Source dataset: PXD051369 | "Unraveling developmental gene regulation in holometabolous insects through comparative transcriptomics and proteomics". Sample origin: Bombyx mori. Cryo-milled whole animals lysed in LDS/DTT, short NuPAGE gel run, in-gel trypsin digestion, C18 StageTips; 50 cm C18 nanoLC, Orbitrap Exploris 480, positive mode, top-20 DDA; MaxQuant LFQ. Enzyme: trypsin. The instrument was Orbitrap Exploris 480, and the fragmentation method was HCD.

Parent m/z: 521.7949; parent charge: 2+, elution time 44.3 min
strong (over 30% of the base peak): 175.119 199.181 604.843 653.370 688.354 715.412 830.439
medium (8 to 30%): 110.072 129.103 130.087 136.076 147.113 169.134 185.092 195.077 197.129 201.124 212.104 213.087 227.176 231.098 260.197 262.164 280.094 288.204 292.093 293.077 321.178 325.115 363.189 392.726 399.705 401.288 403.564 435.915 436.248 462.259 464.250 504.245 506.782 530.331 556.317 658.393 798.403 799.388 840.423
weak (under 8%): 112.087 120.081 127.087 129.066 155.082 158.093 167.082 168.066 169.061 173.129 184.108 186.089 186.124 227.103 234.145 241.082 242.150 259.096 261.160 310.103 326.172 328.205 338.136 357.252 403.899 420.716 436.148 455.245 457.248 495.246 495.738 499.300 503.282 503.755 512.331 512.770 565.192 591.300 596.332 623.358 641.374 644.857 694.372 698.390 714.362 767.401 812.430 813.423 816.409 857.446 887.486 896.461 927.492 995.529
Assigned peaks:
- y1 +K, 147.11
- y3 +SE, 363.19
- y4 +V, 462.26
- y5 +E, 591.30
- y6 +P, 688.35
- y7 +Q, 816.41
- b2 +II, 227.18
- y1-H2O, 129.10
- y1-NH3, 130.09
- y7-H2O, 798.40
- y7-NH3, 799.39
- y7-H2O^2, 399.71
- a2, 199.18
Possible peptides:
1) IIQPEVSEK [99%]
Elemental formula: C46H79N11O16
Monoisotopic mass: 1041.5706 Da
Cleavages seen: 6 of 8
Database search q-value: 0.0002
From protein: Odorant binding protein (A0A8R1WJM8)
Observed mass: 1041.575 Da
Stretches of unproven order: S7-E8
Apparently also in the isolation window: NPDGQELIR/2 at m/z 521.27, with y1 175.12, b2 212.10, y2 288.20, y3 401.29, y4 530.33, y5 658.39, y6 715.41, y7 830.44, y8 927.49